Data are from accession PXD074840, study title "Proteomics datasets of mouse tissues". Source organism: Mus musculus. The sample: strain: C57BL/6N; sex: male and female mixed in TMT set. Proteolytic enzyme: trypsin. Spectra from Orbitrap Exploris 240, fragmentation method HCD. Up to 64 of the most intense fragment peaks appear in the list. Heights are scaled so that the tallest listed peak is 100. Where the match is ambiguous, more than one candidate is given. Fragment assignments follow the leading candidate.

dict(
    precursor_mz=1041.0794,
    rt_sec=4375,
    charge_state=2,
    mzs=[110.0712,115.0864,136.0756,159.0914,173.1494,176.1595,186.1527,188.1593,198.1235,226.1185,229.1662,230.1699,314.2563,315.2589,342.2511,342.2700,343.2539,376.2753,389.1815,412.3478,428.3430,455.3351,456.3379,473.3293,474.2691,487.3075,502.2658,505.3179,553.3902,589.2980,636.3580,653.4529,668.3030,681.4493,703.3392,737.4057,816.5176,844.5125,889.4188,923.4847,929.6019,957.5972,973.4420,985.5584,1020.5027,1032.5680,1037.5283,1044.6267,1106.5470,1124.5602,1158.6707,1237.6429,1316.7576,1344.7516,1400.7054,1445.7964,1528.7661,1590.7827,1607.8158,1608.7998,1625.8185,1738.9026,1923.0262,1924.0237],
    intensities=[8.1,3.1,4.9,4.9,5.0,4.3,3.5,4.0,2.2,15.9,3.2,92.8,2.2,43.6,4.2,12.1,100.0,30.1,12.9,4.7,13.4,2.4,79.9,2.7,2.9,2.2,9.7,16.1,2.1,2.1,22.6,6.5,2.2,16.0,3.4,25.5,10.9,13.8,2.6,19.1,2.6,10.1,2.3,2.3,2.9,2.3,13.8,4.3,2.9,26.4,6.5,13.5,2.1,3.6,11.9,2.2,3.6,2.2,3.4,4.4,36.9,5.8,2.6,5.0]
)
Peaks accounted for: 376.2753 y1+; 505.3179 y2+; 636.3580 y3+; 737.4057 y4+; 923.4847 y5+; 1037.5283 y6+; 1124.5602 y7+; 1237.6429 y8+; 1400.7054 y9+; 1528.7661 y10+; 1625.8185 y11+; 1738.9026 y12+; 343.2539 b1+; 456.3379 b2+; 553.3902 b3+; 681.4493 b4+; 844.5125 b5+; 957.5972 b6+; 1044.6267 b7+; 1158.6707 b8+; 1344.7516 b9+; 1445.7964 b10+; 487.3075 y2-H2O+; 1020.5027 y6-NH3+; 1106.5470 y7-H2O+; 1607.8158 y11-H2O+; 1608.7998 y11-NH3+; 315.2589 a1+; 428.3430 a2+; 653.4529 a4+; 816.5176 a5+; 929.6019 a6+; 1316.7576 a9+; 1032.5680 p-NH3++; 198.1235 internal-PQ-CO; 226.1185 internal-PQ; 389.1815 internal-PQY; 502.2658 internal-LPQY; 589.2980 internal-PQYLS; 703.3392 internal-PQYLSN; 136.0756 imm(Y); 159.0914 imm(W); 230.1699 tag ion
Candidate sequences:
  (+229.16)-ILPQYLSNWTMEK(+229.16) (prob. 99%)
Modified residues: a TMT 6/10/11-plex tag on the N-terminus and a TMT 6/10/11-plex tag on K13 | Elemental formula: C91[13C]8H155N19[15N]2O25S | Theoretical neutral mass: 2080.1433 Da | Explained intensity: 90% | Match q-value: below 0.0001 | Protein match: Apoptosis-inducing factor 1, mitochondrial (Aifm1, Q9Z0X1) | Residues: 342-354 | Protein's organism: Mus musculus